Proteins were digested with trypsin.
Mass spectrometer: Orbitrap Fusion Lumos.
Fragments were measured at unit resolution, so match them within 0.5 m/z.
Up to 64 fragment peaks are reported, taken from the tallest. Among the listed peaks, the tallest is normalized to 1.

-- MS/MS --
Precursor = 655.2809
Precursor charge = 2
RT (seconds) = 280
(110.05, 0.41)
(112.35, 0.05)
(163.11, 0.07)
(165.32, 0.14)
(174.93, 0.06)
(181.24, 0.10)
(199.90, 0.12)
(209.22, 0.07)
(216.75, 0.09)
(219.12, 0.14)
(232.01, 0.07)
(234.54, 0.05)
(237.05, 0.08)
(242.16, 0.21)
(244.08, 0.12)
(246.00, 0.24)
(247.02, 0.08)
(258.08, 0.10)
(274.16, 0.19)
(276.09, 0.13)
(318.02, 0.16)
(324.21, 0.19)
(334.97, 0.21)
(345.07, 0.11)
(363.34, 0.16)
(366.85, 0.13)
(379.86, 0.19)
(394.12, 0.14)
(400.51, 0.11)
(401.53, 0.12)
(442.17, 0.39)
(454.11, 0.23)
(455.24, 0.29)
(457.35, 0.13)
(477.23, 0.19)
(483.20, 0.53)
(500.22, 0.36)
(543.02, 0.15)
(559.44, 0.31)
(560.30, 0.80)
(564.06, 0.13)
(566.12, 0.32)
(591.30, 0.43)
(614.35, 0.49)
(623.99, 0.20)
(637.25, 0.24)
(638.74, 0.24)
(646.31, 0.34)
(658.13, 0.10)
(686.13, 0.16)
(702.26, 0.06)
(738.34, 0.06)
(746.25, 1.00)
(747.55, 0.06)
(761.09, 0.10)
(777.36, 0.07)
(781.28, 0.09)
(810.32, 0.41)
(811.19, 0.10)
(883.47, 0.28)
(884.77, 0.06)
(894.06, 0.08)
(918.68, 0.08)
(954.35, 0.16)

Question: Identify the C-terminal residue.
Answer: R (arginine).

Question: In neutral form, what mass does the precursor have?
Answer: A neutral mass of 1308.547 Da follows from (m/z − 1.00728) × 2.

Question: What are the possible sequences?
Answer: QYAHWM[Oxidation]AAC[Carbamidomethyl]R (99%)

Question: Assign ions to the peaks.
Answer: y4 at 477.23, y6 at 810.32, y9^2+ at 591.30, b4 at 500.22, b2-H2O at 274.16, b3-H2O at 345.07, b4-NH3 at 483.20, prec-H2O^2+ at 646.31, Imm-H at 110.05, y6 13C at 811.19

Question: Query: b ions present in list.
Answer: b4.